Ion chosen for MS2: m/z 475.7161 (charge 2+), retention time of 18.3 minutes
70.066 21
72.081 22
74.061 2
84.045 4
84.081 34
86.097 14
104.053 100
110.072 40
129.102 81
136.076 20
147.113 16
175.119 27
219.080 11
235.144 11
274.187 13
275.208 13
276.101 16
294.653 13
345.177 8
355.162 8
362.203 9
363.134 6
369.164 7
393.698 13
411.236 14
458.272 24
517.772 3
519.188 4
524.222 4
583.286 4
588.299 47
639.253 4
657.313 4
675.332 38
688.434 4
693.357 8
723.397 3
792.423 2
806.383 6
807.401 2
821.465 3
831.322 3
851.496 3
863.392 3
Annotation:
immonium M	104.053
y_1-18	129.102
y_5	588.299
y_6	675.332
immonium K-17	84.081
immonium P	70.066
y_1	147.113
b_3	276.101
y_5^2+	294.653
internal MS	219.080
y_3	362.203
internal PEQ	355.162
y_3-17	345.177
b_4	363.134
immonium E-18	84.045
y_6-18	657.313
y_8	863.392
Suggested sequence: SGMSPEQSK, secure
Explained intensity: 60%
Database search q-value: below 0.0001
Source protein: Serine/arginine repetitive matrix protein 2 (Srrm2, Q8BTI8)
Protein's organism: Mus musculus
Neutral mass: 949.418 Da
Order taken from the database: G2-M3, P5-E6, Q7-S8

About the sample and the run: The analysed material came from Mus musculus. Conditions of this sample: material: nuclear extract; extract: GFP-trap immunoprecipitate. Enzyme: trypsin. The spectra come from Q Exactive HF-X, and fragmentation was by HCD.